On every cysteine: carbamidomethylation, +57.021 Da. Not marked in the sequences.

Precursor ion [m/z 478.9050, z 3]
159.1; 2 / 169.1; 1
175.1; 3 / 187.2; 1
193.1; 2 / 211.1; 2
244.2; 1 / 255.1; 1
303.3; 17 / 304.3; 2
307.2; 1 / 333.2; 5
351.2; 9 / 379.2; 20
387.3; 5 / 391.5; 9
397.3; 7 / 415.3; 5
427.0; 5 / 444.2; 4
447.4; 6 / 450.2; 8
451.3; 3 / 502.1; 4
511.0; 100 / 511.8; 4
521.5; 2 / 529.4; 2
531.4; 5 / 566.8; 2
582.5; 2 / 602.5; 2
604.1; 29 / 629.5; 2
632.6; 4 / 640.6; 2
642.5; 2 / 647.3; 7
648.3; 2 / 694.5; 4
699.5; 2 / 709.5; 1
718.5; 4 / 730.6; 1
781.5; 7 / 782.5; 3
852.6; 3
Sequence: (ac)-EGWAPASYIDKR - 80%
Observed mass: 1433.693 Da
Ion assignments: y9^2 511.0, y10^2 604.1, y2 303.3, y6^2 391.5, y6 781.5, y7^2 427.0, a3 387.3, b3 415.3, y4 531.4, y5 694.5, y11^2 632.6, y6 13C 782.5, y7 852.6, y1 175.1, imm(W) 159.1

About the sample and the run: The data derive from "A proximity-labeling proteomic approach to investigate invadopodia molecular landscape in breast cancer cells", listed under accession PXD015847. Biological source: Homo sapiens. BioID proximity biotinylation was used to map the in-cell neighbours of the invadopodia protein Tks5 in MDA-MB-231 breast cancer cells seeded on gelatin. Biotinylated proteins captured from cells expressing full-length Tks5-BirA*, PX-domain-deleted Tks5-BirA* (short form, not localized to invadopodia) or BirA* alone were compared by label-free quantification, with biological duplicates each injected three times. Sample details: strain: MDA-MB-231; material: cells; extract: avidin pulldown of biotinylated proteins. Proteolysis was carried out with trypsin. The mass spectrometer used for acquisition was LTQ Orbitrap Velos. Expect fragment mass errors of up to 0.5 m/z.